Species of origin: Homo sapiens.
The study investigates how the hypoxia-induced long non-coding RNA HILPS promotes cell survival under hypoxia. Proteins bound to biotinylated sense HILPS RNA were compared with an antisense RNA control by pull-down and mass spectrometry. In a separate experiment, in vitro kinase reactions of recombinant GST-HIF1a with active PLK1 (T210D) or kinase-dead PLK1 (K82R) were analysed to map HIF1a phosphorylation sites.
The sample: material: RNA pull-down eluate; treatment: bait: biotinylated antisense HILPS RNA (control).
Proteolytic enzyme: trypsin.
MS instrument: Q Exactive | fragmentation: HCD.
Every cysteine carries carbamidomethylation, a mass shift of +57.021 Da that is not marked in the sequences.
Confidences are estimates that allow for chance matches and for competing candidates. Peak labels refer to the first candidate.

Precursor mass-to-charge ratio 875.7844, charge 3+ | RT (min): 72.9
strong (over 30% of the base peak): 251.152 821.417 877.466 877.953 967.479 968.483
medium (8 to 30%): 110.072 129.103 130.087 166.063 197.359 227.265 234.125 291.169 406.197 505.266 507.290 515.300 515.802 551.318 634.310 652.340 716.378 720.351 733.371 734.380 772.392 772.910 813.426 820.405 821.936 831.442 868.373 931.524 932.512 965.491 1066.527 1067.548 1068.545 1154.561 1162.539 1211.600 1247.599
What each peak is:
291.169  y3
406.197  y4
505.266  y5
634.310  y6
820.405  y8
967.479  y9
251.152  b2
515.300  b9 2+
129.103  y1-H2O
130.087  y1-NH3
110.072  Imm-H
Likeliest peptide: LHDKVHTVVASNNGSVFSVEVDGSK (prob. 0.90)
Modifications: none
Calculated monoisotopic mass: 2624.3194 Da
Precursor error: +4.5 ppm
Share of listed intensity explained: 25%
Bonds covered: 8 of 24
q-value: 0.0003
Protein: Propionyl-CoA carboxylase alpha chain, mitochondrial (PCCA, P05165)
Neutral mass: 2624.331 Da
Residues the ladder does not order: L1-H2, D3-V9, A10-V16, S18-V19, G23-K25